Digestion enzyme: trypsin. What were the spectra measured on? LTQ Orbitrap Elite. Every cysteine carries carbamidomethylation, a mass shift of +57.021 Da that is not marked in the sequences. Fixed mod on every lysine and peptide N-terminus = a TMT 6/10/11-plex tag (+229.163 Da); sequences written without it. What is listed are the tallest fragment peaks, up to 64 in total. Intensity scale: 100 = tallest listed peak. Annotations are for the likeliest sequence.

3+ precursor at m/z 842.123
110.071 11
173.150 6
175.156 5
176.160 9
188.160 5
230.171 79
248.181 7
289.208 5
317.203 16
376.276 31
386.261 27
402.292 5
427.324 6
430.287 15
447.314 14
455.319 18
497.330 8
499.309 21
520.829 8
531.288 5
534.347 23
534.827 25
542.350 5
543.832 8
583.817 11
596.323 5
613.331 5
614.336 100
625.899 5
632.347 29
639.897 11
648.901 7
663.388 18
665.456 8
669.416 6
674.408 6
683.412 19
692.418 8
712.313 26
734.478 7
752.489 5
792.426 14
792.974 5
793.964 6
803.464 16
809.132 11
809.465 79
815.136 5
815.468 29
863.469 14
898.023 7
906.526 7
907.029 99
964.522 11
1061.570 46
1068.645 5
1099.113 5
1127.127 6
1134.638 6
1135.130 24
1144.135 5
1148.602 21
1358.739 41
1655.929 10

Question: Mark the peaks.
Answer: 376.276 = y1 | 447.314 = y2 | 534.347 = y3 | 663.388 = y4 | 792.426 = y5 | 863.469 = y6 | 964.522 = y7 | 1061.570 = y8 | 531.288 = y8²⁺ | 1148.602 = y9 | 1358.739 = y11 | 907.029 = y13²⁺ | 317.203 = b1 | 430.287 = b2 | 712.313 = b4 | 583.817 = b6²⁺ | 632.347 = b7²⁺ | 898.023 = y13-H2O²⁺ | 499.309 = b3-H3PO4 | 614.336 = b4-H3PO4 | 1068.645 = b6-H3PO4 | 534.827 = b6-H3PO4²⁺ | 639.897 = b8-H3PO4²⁺ | 683.412 = b9-H3PO4²⁺ | 289.208 = a1 | 402.292 = a2 | 809.465 = prec-H3PO4³⁺ | 427.324 = internal PK-CO | 455.319 = internal PK | 665.456 = internal PKPL | 752.489 = internal PKPLS | 230.171 = intact tag

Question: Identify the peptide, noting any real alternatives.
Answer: SLS(ph)DPKPLSPTAEESAK, 0.99

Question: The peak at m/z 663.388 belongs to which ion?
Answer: m/z 663.388: y4, the last 4 residues (ESAK), charge 1+.